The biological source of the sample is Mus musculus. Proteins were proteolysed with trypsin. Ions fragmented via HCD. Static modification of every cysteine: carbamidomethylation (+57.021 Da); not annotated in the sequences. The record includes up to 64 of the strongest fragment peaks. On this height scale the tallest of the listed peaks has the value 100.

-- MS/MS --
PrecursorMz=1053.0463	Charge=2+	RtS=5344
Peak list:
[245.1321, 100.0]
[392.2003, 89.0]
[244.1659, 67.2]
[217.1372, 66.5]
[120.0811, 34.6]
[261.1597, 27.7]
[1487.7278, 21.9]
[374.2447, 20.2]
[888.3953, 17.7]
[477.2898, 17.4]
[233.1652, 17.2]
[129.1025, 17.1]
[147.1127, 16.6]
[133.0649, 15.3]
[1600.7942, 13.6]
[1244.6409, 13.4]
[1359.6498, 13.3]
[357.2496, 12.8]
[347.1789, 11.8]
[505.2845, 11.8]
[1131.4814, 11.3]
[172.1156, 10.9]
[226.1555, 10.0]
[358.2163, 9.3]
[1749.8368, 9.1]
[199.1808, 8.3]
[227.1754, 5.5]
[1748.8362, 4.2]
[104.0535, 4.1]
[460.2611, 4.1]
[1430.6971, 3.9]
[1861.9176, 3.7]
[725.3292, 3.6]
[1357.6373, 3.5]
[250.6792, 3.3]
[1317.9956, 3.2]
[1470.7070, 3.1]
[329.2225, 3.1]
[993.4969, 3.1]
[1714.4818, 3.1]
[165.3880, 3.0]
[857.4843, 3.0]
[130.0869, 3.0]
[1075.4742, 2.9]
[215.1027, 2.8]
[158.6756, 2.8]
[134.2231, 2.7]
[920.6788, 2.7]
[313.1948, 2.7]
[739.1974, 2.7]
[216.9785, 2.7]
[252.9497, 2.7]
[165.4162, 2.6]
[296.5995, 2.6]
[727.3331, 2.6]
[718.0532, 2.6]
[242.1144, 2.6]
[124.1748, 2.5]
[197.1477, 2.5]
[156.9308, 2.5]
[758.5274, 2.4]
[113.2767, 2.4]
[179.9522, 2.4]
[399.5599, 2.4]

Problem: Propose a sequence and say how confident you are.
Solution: MLFLLGADGGCITRQDLPK
P(correct): 99%
Could also be: none found

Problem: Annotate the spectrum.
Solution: M immonium 104.0535, F immonium 120.0811, y(1)-H2O 129.1025, y(1)-NH3 130.0869, y(1) 147.1127, internal-LL-CO 199.1808, a(2) 217.1372, y(2)-H2O 226.1555, internal-LL 227.1754, internal-LF-CO 233.1652, y(2) 244.1659, b(2) 245.1321, internal-LF 261.1597, y(3) 357.2496, internal-LFL 374.2447, b(3) 392.2003, a(4) 477.2898, b(4) 505.2845, y(7) 857.4843, y(11) 1244.6409, y(13) 1430.6971, y(14)-NH3 1470.7070, y(14) 1487.7278, b(16) 1748.8362, b(17) 1861.9176

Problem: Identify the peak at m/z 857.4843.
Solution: Identity of m/z 857.4843: y(7) - the last 7 residues (TRQDLPK), charge 1+.

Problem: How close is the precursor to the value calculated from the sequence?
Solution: Theoretical m/z 1053.0477; mass error -1.4 ppm.

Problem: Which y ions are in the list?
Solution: y1, y2, y3, y7, y11, y13 and y14.